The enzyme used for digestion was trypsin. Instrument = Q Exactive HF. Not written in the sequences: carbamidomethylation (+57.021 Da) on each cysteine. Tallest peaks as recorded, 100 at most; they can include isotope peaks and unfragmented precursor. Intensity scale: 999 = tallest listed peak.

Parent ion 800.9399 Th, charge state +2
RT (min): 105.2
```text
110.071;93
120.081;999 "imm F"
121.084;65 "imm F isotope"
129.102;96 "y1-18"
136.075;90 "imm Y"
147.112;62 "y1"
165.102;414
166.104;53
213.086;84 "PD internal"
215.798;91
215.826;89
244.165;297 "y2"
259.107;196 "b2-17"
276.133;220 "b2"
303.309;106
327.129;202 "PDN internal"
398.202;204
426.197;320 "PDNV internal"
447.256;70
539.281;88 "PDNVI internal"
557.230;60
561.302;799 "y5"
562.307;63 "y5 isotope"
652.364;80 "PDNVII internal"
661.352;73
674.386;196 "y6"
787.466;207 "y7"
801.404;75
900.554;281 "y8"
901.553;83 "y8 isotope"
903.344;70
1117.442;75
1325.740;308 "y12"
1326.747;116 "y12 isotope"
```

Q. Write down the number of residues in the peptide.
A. Peptide length = 14 residues.

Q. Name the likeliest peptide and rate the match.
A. FQPDNVIILPGYPK 0.99

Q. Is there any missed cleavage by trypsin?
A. Missed sites: 0.